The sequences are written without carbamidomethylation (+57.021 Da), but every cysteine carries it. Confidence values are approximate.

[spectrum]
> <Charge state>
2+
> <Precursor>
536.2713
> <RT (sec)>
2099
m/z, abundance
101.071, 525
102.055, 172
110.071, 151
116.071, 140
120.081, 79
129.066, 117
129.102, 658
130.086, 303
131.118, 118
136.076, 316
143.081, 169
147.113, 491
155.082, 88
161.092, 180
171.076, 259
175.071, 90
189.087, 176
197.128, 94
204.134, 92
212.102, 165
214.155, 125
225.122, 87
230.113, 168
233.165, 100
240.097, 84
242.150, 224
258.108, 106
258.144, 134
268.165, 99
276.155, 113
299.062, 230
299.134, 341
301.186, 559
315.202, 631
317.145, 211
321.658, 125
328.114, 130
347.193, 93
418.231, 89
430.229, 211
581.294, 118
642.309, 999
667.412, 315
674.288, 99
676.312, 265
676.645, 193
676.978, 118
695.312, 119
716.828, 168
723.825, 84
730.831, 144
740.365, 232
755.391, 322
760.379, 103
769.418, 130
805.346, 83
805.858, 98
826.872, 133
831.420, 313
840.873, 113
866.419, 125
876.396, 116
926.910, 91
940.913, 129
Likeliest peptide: STQLPDDPAK, very high, 99%
PTMs: none
Formula: C45H74N12O18
Calculated monoisotopic mass: 1070.5244 Da
Cleavages seen: 6 of 9
Neutral mass: 1070.528 Da
Stretches of unproven order: S1-T2, P5-D6, P8-A9
Interpreted peaks:
mz,ion
147.113,y1
315.202,y3
321.658,y6²⁺
755.391,y7
189.087,b2
317.145,b3
430.229,b4
642.309,b6
129.102,y1-H2O
130.086,y1-NH3
866.419,y8-NH3
171.076,b2-H2O
299.134,b3-H2O
161.092,a2
328.114,int PDD
101.071,imm Q

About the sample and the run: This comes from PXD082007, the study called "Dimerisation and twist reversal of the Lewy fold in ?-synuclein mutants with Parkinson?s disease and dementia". The sample analysed here came from Homo sapiens. Sarkosyl-insoluble pellets dissolved in hexafluoroisopropanol, dried, reduced/alkylated in urea, digested with Lys-C then trypsin, desalted on C18/Poros R3 stage tips; label-free LC-MS/MS on Q Exactive Plus Orbitrap. Sample conditions: material: brain; extract: sarkosyl-insoluble fraction; method: label-free LC-MS/MS, Q Exactive Plus. Peptides were produced with trypsin as the protease. Spectra were acquired by HCD fragmentation.